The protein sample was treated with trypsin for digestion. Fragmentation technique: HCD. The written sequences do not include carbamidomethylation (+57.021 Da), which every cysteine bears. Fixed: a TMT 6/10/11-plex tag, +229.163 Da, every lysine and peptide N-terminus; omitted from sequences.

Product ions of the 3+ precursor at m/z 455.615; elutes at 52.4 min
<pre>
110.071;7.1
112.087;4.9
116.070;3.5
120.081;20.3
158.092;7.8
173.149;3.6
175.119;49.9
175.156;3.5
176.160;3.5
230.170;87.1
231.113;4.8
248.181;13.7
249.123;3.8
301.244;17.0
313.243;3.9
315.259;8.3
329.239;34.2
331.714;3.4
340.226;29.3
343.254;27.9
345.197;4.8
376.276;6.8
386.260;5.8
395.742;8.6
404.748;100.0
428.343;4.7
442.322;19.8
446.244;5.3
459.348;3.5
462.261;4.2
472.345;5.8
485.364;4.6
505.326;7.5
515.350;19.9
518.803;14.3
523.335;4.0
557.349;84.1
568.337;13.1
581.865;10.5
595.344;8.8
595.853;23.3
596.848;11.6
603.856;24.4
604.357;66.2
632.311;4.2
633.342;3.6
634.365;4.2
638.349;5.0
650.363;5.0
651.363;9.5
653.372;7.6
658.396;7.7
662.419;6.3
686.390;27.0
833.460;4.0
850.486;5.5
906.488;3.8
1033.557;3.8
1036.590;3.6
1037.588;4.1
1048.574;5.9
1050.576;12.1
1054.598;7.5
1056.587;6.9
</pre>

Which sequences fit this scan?
LVDEKFR (probable)

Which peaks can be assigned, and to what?
- 175.119: y1 +R
- 340.226: y3(2+) +KF
- 404.748: y4(2+) +E
- 462.261: y5(2+) +D
- 343.254: b1 +L
- 442.322: b2 +V
- 557.349: b3 +D
- 686.390: b4 +E
- 158.092: y1-17
- 662.419: y3-17
- 331.714: y3-17(2+)
- 395.742: y4-18(2+)
- 906.488: y5-17
- 315.259: a1
- 658.396: a4
- 112.087: Imm-R-17
- 120.081: Imm-F
- 230.170: cleaved tag

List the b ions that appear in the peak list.
b1, b2, b3 and b4.

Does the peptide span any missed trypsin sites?
1; cleavage was missed after K5.